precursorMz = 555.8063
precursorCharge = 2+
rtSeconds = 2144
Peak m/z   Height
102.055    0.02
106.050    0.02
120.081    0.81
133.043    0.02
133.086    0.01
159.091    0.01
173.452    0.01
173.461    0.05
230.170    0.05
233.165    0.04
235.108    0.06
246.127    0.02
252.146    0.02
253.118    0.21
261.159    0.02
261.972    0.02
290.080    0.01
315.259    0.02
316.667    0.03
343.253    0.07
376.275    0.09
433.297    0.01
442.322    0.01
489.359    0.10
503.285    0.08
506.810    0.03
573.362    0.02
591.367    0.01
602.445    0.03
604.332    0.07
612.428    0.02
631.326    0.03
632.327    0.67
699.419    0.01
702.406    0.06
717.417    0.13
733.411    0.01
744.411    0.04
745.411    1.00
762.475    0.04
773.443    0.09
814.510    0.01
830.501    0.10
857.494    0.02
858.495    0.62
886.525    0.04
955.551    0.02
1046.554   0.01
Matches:
1. (tmt)-IC(cam)ELLFS | 0.99
Modified residues: a TMT 6/10/11-plex tag on the N-terminus and carbamidomethylation on C2
Error: -1.2 ppm
Intensity explained: 82%
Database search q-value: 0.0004
From protein: Phosphomannomutase 2 (PMM2, O15305)
Position in protein: 240-246
Species: Homo sapiens
Neutral mass: 1109.598 Da
Ion assignments:
| m/z | ion |
|---|---|
| 106.050 | y1 |
| 253.118 | y2 |
| 343.253 | b1 |
| 503.285 | b2 |
| 632.327 | b3 |
| 745.411 | b4 |
| 858.495 | b5 |
| 235.108 | y2-H2O |
| 315.259 | a1 |
| 604.332 | a3 |
| 717.417 | a4 |
| 830.501 | a5 |
| 233.165 | internal-LF-CO |
| 261.159 | internal-LF |
| 290.080 | internal-C(cam)E |
| 102.055 | immonium E |
| 120.081 | immonium F |
| 133.043 | immonium C(cam) |
| 230.170 | whole tag |

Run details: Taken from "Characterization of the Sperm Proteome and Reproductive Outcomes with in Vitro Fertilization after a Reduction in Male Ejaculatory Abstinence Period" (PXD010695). Source species: Homo sapiens. The sample: material: sperm from semen; clinical group: normal. Proteolysis was carried out with trypsin. Instrument and fragmentation method: Orbitrap Fusion, HCD.